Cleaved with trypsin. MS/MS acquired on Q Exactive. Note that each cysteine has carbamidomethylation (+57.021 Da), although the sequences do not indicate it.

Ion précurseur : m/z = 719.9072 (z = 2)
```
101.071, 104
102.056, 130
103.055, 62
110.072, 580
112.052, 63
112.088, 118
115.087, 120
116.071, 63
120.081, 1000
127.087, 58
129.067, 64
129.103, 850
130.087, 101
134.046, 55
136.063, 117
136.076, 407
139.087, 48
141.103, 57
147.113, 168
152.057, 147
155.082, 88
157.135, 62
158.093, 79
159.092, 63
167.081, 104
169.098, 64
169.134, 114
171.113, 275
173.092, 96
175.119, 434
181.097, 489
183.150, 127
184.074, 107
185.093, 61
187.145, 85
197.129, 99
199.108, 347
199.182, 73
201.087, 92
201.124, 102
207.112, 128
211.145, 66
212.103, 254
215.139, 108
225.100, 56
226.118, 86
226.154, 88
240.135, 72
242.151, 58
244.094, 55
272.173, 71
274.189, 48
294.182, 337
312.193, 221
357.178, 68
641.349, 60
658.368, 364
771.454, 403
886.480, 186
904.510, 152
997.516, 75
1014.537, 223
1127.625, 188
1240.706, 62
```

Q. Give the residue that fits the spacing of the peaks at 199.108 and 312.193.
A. Peak-to-peak difference 113.085; matches leucine or isoleucine (L/I), residue mass 113.084.

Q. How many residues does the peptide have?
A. 12 residues.

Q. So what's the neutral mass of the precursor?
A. 1437.800 Da, i.e. (m/z − 1.00728) × 2.

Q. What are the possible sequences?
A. PTLLQDIPSWLR (confidence 0.99)

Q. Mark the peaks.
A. y1 (175.119), y5 (658.368), y6 (771.454), y7 (886.480), y8 (1014.537), y9 (1127.625), y10 (1240.706), b2 (199.108), b3 (312.193), y1-NH3 (158.093), y8-NH3 (997.516), b2-H2O (181.097), b3-H2O (294.182), a2 (171.113), int LQD (357.178), imm. Q (101.071), imm. R-NH3 (112.088), imm. W (159.092)